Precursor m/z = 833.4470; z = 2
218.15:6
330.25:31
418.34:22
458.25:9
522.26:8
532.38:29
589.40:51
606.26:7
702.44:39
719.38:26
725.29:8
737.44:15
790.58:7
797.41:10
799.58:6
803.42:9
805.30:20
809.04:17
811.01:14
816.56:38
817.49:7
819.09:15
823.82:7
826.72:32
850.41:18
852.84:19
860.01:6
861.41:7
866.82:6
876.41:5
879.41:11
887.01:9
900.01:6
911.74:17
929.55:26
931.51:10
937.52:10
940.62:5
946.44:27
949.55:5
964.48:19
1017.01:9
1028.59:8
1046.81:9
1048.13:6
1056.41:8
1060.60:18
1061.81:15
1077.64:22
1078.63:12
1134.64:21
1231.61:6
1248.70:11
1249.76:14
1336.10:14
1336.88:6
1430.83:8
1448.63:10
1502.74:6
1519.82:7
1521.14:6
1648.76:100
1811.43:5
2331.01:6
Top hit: DITFEMLNLGNSLAK
ID confidence: near certain
Modified residues: none
Precursor error: +21.1 ppm
Explained intensity: 51%
From protein: Electron transfer flavoprotein, subunit alpha (etfA2, A0A975GQH6)
Location: 17-31
Neutral mass: 1664.879 Da
Ions assigned: 589.40 y6 | 702.44 y7 | 816.56 y8 | 330.25 b3 | 532.38 y5 | 946.44 b8-H2O | 929.55 y9 | 719.38 b6-H2O | 1077.64 b9 | 418.34 y4 | 1134.64 b10 | 964.48 b8 | 850.41 b7 | 1060.60 y10 | 737.44 b6 | 1078.63 b9+i | 1248.70 b11 | 1448.63 b13 | 1430.83 b13-H2O | 1519.82 b14 | 817.49 y8+i | 606.26 b5 | 1231.61 b11-NH3 | 218.15 y2 | 1502.74 b14-NH3 | 799.58 y8-NH3

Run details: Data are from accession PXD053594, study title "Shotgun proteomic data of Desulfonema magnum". The specimen is from Desulfonema magnum str. Montpellier. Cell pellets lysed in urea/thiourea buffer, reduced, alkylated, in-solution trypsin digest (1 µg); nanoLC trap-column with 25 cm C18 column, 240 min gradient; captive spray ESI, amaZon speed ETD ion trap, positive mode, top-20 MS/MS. The sample: material: cells; medium: 3-phenylpropanoate; extract: whole-cell lysate, in-solution tryptic digest (shotgun). The digestion used trypsin. Measured on Bruker Daltonics amaZon series. Fragment tolerance: 0.5 m/z.